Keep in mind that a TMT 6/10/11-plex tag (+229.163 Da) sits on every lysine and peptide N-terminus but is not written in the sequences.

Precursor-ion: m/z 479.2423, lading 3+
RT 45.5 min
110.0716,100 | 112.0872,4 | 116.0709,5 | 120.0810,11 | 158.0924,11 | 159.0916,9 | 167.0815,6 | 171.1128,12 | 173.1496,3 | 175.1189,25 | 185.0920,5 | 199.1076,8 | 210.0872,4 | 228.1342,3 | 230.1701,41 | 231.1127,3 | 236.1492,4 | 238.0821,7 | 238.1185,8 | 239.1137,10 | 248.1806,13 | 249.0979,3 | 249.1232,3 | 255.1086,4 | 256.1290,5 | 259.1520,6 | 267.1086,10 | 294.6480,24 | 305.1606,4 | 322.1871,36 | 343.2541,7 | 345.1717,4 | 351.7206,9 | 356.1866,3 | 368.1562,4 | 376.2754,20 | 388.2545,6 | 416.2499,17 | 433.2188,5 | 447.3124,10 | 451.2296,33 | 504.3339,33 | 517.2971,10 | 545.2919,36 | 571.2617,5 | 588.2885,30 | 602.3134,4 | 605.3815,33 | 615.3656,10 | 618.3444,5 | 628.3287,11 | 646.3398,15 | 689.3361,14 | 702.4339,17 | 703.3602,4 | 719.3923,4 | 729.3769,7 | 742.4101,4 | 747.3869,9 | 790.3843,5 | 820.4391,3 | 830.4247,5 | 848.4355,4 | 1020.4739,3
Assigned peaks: 110.0716 immonium H, 112.0872 immonium R-NH3, 120.0810 immonium F, 158.0924 y1-NH3, 159.0916 immonium W, 175.1189 y1, 230.1701 cleaved tag, 239.1137 TH internal, 249.0979 HE-H2O internal, 267.1086 HE internal, 294.6480 y4^2, 305.1606 y2-NH3, 322.1871 y2, 345.1717 y5^2, 368.1562 THE internal, 388.2545 a1, 416.2499 b1, 433.2188 y3-H2O, 451.2296 y3, 517.2971 a2, 545.2919 b2, 571.2617 y4-NH3, 588.2885 y4, 618.3444 a3, 628.3287 b3-H2O, 646.3398 b3, 689.3361 y5, 719.3923 a4, 729.3769 b4-H2O, 747.3869 b4, 790.3843 y6, 820.4391 a5, 830.4247 b5-H2O, 848.4355 b5, 1020.4739 y8
Best candidate: WETTTHEFR
Estimated confidence: 0.99
Modifications: only the fixed ones | Theoretical neutral mass: 1434.7095 Da | Mass error: -3.1 ppm | Backbone bonds with an ion: 8 of 8 | Protein: Transport and golgi organization 2 homolog (TANGO2, H9GZU4) | Species: Equus caballus | Observed mass: 1434.705 Da | Residues whose order the peaks leave open: none

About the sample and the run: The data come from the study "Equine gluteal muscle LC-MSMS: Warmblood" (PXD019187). Source species: Equus caballus. The study asks which molecular changes drive myofibrillar myopathy (MFM) in Warmblood horses. Gluteus medius biopsies from 5 MFM and 4 control Warmblood horses were profiled by TMT10 quantitative proteomics alongside a separate mRNA-seq dataset. Recorded for this sample: strain: Warmblood; material: gluteus medius muscle; mixed groups: myofibrillar myopathy and control horses in one TMT10 set; extract: RIPA buffer protein extract, tryptic peptides. Enzyme: trypsin. Mass spectrometer used: Q Exactive HF.